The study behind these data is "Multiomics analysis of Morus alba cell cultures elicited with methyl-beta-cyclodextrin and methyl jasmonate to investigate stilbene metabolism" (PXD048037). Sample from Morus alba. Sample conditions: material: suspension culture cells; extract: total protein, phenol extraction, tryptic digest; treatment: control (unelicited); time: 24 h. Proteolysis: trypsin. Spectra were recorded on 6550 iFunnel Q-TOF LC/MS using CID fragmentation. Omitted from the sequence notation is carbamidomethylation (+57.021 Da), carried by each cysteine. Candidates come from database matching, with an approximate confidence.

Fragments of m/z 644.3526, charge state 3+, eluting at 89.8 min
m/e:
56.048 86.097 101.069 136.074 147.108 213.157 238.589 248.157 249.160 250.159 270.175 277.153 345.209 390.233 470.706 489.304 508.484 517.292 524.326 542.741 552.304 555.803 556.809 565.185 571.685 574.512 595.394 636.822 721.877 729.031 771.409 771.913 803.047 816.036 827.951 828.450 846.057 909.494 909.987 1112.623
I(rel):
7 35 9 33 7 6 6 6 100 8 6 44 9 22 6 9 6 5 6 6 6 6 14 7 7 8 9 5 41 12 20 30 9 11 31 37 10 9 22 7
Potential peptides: {"LYLVGLCPHELFQLTK": "99%"}
Monoisotopic mass: 1930.0386 Da; Mass error: -1.4 ppm; Explained intensity: 71%; Source protein: RNA-binding protein Luc7-like 2 (L484_005579, W9RF29); Measured neutral mass: 1930.036 Da; Stretches of unproven order: G5-L6, P8-F12, Q13-L14, T15-K16
Peak assignments: 86.097 [imm(L/I)], 136.074 [imm(Y)], 248.157 [y(2)], 249.160 [a(2)], 277.153 [b(2)], 390.233 [b(3)], 489.304 [b(4)], 552.304 [y(14)^3+], 556.809 [y(9)^2+], 636.822 [y(10)^2+], 721.877 [b(12)^2+], 771.409 [y(13)^2+], 771.913 [y(13)^2+ isotope], 827.951 [y(14)^2+], 828.450 [y(14)^2+ isotope], 909.494 [y(15)^2+], 1112.623 [y(9)]